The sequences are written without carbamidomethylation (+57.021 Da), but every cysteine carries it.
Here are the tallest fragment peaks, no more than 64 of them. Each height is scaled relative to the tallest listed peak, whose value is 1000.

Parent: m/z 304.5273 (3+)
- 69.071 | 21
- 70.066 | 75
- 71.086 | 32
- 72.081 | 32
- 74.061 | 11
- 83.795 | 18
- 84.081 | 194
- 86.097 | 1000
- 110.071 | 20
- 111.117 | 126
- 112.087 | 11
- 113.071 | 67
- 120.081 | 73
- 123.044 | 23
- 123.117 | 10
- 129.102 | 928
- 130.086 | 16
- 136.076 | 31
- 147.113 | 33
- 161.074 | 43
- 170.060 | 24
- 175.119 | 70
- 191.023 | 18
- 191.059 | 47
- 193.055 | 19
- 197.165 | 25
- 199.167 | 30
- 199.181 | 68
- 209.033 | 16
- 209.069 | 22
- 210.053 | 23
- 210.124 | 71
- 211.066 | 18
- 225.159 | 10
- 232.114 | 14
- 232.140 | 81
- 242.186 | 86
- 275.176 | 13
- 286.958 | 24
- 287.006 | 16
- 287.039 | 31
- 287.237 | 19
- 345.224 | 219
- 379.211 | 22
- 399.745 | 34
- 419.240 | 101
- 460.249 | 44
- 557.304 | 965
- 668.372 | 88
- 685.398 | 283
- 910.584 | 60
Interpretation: LIKPDLGR
Conf.: firm
PTMs: none
Formula: C41H74N12O11
Theoretical neutral mass: 910.5600 Da
Error: +0.1 ppm
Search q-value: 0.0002
Measured neutral mass: 910.560 Da
Ions assigned: 175.119 (y1), 232.140 (y2), 345.224 (y3), 460.249 (y4), 557.304 (y5), 685.398 (y6), 399.745 (y7(2+)), 668.372 (y6-NH3), 275.176 (b5-H2O(2+)), 199.181 (a2), 242.186 (int IK), 70.066 (immonium P), 84.081 (immonium K-NH3), 86.097 (immonium L/I), 112.087 (immonium R-NH3)

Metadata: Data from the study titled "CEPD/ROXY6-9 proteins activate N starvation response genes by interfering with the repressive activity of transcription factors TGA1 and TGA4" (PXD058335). The origin of the sample is Arabidopsis thaliana. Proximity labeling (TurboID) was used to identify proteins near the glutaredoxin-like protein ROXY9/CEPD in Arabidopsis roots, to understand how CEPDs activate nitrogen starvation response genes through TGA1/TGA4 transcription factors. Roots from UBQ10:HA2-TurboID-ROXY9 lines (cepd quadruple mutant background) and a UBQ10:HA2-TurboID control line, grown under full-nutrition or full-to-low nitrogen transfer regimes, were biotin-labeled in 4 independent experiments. Sample conditions: strain: Col-0; material: root; treatment: biotin 150 µM, 1 h; extract: streptavidin pull-down of biotinylated proteins. Proteins were cut into peptides with trypsin. Acquisition was done on Q Exactive HF. These are deconvoluted peaks, so an ion of higher charge, the precursor included, can appear at its 1+ m/z.